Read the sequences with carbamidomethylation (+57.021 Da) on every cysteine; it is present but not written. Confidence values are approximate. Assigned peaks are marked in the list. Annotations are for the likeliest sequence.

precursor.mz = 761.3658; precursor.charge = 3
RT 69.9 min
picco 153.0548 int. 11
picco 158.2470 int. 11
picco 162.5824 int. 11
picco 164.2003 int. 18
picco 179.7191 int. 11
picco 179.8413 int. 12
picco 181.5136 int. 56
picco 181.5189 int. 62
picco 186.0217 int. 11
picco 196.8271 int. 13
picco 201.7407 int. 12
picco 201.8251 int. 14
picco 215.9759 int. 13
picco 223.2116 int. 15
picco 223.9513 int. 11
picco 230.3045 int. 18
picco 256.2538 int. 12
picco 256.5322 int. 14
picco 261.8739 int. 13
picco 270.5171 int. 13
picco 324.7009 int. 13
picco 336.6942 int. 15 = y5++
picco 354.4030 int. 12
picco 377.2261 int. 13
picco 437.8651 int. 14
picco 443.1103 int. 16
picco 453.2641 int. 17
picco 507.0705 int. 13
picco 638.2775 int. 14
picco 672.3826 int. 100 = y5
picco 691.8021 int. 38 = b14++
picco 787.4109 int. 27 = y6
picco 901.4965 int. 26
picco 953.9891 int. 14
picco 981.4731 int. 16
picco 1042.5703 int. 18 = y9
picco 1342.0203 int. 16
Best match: GLGDDQHPSGFEAALDPWLTR
Conf.: 60%

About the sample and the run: Source species: Chlamydomonas reinhardtii. The sample: strain: CC-4422 (dhc1b-3, mt+); genotype: dhc1b-3 temperature-sensitive dynein-2 heavy chain mutant; material: cilia; treatment: 34 °C for 10 hours, in situ DSSO cross-linking; medium: Tris-acetate-phosphate (TAP); extract: DSSO cross-linked peptides, size exclusion chromatography fraction; fraction: SEC C4. Enzyme used for proteolysis: trypsin. For these measurements the instrument was Orbitrap Eclipse.